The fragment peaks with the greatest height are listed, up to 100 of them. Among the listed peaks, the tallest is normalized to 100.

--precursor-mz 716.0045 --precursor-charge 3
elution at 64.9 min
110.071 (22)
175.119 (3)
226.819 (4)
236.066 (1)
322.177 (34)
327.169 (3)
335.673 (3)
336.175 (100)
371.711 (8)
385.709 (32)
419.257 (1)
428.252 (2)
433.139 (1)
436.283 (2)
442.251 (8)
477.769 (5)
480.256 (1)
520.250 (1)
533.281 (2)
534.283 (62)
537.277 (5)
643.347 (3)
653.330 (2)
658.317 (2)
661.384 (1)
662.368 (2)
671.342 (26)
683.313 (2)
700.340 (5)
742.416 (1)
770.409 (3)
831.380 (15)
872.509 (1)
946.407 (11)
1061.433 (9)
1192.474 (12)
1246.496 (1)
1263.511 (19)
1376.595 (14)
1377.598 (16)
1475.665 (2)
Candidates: {"(tmtpro)-GGDHVIAMDDMYGGTFR": 0.99}
Mods: a TMTpro tag on the N-terminus
Chemical formula: C86[13C]7H141N23[15N]2O29S2
Mass error: -1.3 ppm
Backbone bonds with an ion: 13 of 16
Protein: Cystathionine gamma-lyase (metB, Q6MGX4)
Precursor neutral mass: 2144.992 Da
Assigned peaks:
175.12  y1
480.26  y4
537.28  y5
700.34  y6
831.38  y7
946.41  y8
1061.43  y9
1192.47  y10
1263.51  y11
1376.60  y12
1475.67  y13
419.26  b2
534.28  b3
671.34  b4
336.18  b4++
770.41  b5
385.71  b5++
442.25  b6++
477.77  b7++
658.32  b10++
520.25  y5-NH3
683.31  y6-NH3
1246.50  y11-NH3
653.33  b4-H2O
327.17  b4-H2O++
643.35  a4
742.42  a5
433.14  internal AMDD
110.07  imm H
1377.60  y12 isotope

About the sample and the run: Material from Bdellovibrio bacteriovorus HD100 was analysed. Experimental condition: strain: HD100 and K-12 MG1655; material: cell pellet; genotype: wild type; medium: Ca/HEPES buffer. The protein sample was treated with trypsin for digestion. The instrument was Orbitrap Fusion Lumos.